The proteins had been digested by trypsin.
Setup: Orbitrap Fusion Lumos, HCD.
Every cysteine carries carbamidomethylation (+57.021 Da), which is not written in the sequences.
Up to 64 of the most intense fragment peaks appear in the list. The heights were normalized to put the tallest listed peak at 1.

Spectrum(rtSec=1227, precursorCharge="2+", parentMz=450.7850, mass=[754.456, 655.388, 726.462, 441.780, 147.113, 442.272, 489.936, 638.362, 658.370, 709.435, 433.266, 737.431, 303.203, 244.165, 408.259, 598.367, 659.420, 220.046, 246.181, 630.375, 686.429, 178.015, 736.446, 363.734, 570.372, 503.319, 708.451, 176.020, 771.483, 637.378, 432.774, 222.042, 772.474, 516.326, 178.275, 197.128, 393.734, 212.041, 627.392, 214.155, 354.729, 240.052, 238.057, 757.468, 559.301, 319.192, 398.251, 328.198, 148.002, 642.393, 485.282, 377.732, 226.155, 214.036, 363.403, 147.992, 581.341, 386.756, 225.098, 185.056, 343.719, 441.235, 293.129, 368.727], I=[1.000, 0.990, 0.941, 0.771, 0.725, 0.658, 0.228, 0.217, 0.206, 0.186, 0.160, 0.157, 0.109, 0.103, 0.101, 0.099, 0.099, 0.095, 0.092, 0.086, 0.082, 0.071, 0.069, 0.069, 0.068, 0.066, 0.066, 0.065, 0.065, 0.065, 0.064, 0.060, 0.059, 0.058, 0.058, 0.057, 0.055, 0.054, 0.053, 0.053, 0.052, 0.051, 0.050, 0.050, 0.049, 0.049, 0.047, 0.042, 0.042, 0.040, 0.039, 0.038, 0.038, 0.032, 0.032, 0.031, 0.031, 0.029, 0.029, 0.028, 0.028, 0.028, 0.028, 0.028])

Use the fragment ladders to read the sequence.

For precursor m/z 450.7850 and charge 2+: neutral mass 899.555 Da.

Start at 19.018 (water plus a proton) and follow the y series from the C-terminus:
y1 147.113: +128.095 = K
y2 246.181: +99.068 = V
y3 303.203: +57.022 = G
y5 503.319: +200.116 = a gap that could be L/I + S, or T + V
y6 659.420: +156.101 = R
Mass difference, last y ion to MH+: 241.14 = a gap that could be L/I + Q

b series read N-terminus first; origin at a proton (1.007):
b(n) 398.251: +397.244 = a stretch of undetermined residues
b(n) 485.282: +87.031 = S
b(n) 598.367: +113.085 = L/I
b(n) 655.388: +57.021 = G
b(n) 754.456: +99.068 = V
Last b ion to MH+ minus water: 128.10 = K

What the steps support is [gap 241.14]RSLGVK; they leave the rest open. L stands for leucine or isoleucine, which have the same mass.

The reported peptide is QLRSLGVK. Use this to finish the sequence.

241.14 = QL (calculated 241.143)
The whole peptide comes to 899.555 Da, against 899.555 measured.

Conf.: 0.99
Ion assignments:
mz,ion
147.113,y1
214.155,a2
246.181,y2
303.203,y3
319.192,b6-18^2+
328.198,b6^2+
368.727,b7-18^2+
377.732,b7^2+
386.756,y7^2+
398.251,b3
441.780,parent-18^2+
442.272,parent-17^2+
485.282,b4
503.319,y5
570.372,a5
581.341,b5-17
598.367,b5
627.392,a6
637.378,b6-18
638.362,b6-17
642.393,y6-17
655.388,b6
659.420,y6
726.462,a7
736.446,b7-18
737.431,b7-17
754.456,b7